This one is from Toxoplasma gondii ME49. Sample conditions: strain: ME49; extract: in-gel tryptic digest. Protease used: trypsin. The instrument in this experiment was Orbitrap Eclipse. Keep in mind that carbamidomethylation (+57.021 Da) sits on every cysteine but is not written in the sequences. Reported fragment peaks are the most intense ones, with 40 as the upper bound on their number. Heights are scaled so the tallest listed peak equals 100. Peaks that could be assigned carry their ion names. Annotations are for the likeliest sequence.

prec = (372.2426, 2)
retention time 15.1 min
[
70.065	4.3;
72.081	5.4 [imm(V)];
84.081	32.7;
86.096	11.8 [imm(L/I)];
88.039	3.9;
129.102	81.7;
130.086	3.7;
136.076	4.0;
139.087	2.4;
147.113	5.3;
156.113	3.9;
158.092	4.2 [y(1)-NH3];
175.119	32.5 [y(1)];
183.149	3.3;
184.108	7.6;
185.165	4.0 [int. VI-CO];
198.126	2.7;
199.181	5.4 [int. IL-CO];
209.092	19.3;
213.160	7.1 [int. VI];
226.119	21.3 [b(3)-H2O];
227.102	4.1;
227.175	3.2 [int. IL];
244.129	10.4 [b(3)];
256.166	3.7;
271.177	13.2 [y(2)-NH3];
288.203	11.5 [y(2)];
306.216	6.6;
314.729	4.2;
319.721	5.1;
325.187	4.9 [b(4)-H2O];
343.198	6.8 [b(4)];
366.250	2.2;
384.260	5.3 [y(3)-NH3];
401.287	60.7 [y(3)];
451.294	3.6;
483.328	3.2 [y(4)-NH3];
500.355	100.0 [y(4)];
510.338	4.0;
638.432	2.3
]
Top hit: AATVILR
Posterior probability: 95%
Other possibilities: nothing close
Precursor mass error: +0.7 ppm
Matched intensity: 60%
Bonds covered: 4 of 6
Protein: T-complex protein 1 subunit alpha (TGME49_229990, A0A125YJ02)
Location: 370-376
Measured neutral mass: 742.471 Da
Order not fixed by the main ion series: A1-T3